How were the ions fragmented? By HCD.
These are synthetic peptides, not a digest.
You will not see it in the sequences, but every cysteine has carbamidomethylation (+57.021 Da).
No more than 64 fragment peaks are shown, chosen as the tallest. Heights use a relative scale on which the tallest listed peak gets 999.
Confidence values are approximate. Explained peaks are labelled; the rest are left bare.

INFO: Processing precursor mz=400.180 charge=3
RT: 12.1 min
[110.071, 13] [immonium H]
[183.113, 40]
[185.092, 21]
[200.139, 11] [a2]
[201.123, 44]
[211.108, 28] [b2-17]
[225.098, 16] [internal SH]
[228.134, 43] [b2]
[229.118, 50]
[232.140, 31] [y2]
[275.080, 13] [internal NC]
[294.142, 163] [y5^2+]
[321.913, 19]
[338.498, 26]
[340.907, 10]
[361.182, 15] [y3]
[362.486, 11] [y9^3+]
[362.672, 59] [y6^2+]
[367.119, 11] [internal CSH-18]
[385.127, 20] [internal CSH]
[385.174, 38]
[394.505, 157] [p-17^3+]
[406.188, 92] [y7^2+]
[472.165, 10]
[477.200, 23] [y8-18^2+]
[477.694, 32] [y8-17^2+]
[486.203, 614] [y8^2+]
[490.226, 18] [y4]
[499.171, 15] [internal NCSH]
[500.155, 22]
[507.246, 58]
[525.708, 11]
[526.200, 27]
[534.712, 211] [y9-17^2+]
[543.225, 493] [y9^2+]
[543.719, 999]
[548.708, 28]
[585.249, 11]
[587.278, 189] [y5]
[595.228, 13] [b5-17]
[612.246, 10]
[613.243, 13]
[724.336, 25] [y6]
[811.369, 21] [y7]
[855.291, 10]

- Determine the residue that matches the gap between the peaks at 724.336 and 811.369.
  Delta = 87.033; match: serine (S) (residue mass 87.032).

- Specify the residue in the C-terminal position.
  Arginine, R.

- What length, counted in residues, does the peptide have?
  It has 10 residues.

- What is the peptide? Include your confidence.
  * LNCSHPEEGR - 99%